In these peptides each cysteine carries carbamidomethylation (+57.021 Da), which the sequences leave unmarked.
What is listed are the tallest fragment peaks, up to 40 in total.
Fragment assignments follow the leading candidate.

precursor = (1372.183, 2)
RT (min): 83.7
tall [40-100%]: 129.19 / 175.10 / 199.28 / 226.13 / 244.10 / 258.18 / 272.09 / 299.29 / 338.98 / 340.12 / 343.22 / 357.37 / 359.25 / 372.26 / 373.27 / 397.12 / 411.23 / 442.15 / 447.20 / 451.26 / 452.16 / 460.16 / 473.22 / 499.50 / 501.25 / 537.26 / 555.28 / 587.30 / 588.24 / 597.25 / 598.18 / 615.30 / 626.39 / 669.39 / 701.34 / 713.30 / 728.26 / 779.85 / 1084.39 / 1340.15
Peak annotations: 359.25: y3 +LVK; 473.22: y4 +N; 588.24: y5 +D; 701.34: y6 +L; 372.26: b3 +TNR; 501.25: b4 +E
ID: TNREPVM(+15.99)NLTEQEVQEQLDNLVK
Certainty: 0.90
PTMs: oxidation on M7; Intensity explained: 16%; Cleavages seen: 6 of 22; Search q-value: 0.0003

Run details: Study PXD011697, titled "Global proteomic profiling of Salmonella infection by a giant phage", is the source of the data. Sample organism: Salmonella phage SPN3US. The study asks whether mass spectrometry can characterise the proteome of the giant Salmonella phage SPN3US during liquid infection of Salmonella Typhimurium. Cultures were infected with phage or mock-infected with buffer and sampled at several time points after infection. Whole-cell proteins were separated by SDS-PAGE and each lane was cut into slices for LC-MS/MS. Recorded for this sample: material: cells; medium: M9CA medium with glucose. The proteins were cleaved with trypsin. Instrument: Orbitrap Fusion Lumos. MS2 resolution: low (0.5 m/z tolerance).